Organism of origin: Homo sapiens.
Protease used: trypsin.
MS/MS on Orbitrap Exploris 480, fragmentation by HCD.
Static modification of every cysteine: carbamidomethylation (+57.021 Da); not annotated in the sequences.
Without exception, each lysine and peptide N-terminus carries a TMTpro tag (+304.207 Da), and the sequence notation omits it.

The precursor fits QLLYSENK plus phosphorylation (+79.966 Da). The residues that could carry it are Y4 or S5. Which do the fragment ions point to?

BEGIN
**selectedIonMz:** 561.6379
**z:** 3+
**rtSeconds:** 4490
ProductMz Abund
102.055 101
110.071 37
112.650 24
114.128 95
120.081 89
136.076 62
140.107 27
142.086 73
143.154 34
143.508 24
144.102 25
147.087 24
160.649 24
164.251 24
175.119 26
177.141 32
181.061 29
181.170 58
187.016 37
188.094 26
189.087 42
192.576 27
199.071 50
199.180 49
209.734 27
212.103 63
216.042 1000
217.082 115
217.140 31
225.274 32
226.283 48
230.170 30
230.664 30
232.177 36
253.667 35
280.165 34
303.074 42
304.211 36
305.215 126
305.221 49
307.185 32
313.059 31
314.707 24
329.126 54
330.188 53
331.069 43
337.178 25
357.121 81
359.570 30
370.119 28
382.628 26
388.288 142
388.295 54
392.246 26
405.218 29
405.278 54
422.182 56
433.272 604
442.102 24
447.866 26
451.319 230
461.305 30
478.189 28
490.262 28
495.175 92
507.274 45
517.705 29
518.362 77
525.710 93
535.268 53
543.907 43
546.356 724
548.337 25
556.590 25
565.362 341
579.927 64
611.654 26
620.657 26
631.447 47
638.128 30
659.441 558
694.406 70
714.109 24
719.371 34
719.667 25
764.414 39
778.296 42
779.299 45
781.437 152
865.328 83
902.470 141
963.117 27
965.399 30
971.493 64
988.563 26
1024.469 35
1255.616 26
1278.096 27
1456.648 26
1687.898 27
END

Checked against y4 at 781.437 and b4 at 902.470: Y4 fits, no fit for S5. The site is Y4: QLLY[+79.9663]SENK.

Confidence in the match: almost certain
Assignments:
  451.319 y1
  565.362 y2
  694.406 y3
  781.437 y4
  1024.469 y5
  433.272 b1
  546.356 b2
  659.441 b3
  902.470 b4
  548.337 y2-NH3
  764.414 y4-NH3
  971.493 b5-H2O
  405.278 a1
  518.362 a2
  631.447 a3
  189.087 int. SE-CO
  199.071 int. SE-H2O
  217.082 int. SE
  303.074 int. Y[+79.9663]S-CO
  313.059 int. Y[+79.9663]S-H2O
  329.126 int. LY[+79.9663]-CO
  331.069 int. Y[+79.9663]S
  357.121 int. LY[+79.9663]
  102.055 imm E
  136.076 imm Y
  216.042 imm Y(ph)
  305.215 whole tag